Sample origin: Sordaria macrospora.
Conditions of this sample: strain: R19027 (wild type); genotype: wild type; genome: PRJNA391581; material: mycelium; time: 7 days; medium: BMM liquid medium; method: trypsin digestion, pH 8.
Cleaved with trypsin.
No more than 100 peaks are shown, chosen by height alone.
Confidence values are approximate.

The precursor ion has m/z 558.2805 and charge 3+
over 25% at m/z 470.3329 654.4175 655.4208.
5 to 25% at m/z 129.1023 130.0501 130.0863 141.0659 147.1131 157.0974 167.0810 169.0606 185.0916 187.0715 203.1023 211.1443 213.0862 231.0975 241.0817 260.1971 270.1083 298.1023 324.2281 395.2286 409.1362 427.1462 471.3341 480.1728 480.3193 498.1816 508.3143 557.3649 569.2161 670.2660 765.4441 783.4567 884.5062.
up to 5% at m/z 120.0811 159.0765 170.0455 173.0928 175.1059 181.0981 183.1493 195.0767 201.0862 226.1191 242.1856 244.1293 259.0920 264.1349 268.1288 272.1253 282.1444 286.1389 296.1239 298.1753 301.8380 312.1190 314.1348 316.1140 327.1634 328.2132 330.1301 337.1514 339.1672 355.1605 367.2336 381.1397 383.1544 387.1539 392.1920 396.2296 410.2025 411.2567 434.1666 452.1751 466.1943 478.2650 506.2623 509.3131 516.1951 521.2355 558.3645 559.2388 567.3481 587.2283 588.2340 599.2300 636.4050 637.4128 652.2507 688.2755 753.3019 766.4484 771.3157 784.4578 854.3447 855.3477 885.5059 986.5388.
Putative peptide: EGEEAATTTEPSPLIK
Assignment confidence: 99%
PTMs: none
Elemental formula: C71H117N17O29
Mass error: -0.4 ppm
Matched intensity: 82%
Backbone bonds with an ion: 11 of 15
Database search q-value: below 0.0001
Protein: Tetratricopeptide SHNi-TPR domain-containing protein (SMACR_07816, A0A8S8ZRA2)
Order taken from the database: E1-G2, E4-A5, P11-S12, P13-L14
Peak assignments: 654.4175: y6+, 470.3329: y4+, 655.4208: y6+ M+1, 395.2286: PSPL internal, 185.0916: PS internal, 498.1816: b5-H2O+, 169.0606: b2-H2O+, 241.0817: EE-H2O internal, 298.1023: b3-H2O+, 884.5062: y8+, 783.4567: y7+, 427.1462: b4-H2O+, 765.4441: y7-H2O+, 508.3143: PSPLI internal, 260.1971: y2+, 670.2660: b7-H2O+, 147.1131: y1+, 211.1443: PL internal, 471.3341: y4+ M+1, 231.0975: TE internal, 167.0810: PS-H2O internal, 213.0862: TE-H2O internal, 203.1023: TT internal, 569.2161: b6-H2O+, 324.2281: PLI internal, 130.0863: y1-NH3+, 187.0715: b2+, 157.0974: PS-CO internal, 129.1023: y1-H2O+, 259.0920: EE internal, 587.2283: b6+, 636.4050: y6-H2O+, 312.1190: EEA-H2O internal, 885.5059: y8+ M+1, 316.1140: b3+, 330.1301: EEA internal, 159.0765: a2+, 766.4484: y7-H2O+ M+1, 298.1753: SPL internal, 264.1349: PSP-H2O internal, 201.0862: EA internal, 516.1951: b5+, 784.4578: y7+ M+1, 688.2755: b7+, 173.0928: AT internal, 183.1493: PL-CO internal, 314.1348: EPS internal, 396.2296: PSPL internal M+1, 771.3157: b8-H2O+, 509.3131: PSPLI internal M+1, 296.1239: EPS-H2O internal, 637.4128: y6-H2O+ M+1, 226.1191: AAT-H2O internal, 559.2388: a6+, 282.1444: PSP internal, 175.1059: TT-CO internal, 411.2567: SPLI internal, 244.1293: AAT internal, 242.1856: y2-H2O+, 588.2340: b6+ M+1, 272.1253: EAA internal